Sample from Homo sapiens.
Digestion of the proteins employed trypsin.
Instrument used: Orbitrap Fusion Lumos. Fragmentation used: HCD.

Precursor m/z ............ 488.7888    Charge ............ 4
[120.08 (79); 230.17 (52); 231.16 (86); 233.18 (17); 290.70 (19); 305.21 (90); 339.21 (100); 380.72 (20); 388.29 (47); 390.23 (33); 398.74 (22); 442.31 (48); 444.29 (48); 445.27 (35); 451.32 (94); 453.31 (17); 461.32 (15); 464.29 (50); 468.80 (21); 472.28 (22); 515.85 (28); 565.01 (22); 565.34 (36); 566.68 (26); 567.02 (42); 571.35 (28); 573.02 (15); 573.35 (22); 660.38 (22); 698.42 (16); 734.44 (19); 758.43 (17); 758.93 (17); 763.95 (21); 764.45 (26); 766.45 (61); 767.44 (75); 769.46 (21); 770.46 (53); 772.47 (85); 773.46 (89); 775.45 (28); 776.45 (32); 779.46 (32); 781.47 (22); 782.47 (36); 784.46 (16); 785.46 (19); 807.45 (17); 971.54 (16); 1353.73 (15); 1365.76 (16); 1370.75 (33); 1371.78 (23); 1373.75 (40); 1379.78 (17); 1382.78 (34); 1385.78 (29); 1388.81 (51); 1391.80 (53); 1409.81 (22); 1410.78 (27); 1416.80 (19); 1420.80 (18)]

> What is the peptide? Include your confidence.
(tmtpro)-RFS(ph)FFK(tmtpro)K(tmtpro) (almost certain, 99%)

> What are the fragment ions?
120.08 F immonium | 231.16 b(1)^2 | 305.21 tag ion | 339.21 b(3)-98^2 | 442.31 y(2)^2 | 451.32 y(1) | 461.32 b(1) | 464.29 p-98^4 | 515.85 y(3)^2 | 971.54 b(5)-98

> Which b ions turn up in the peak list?
b1.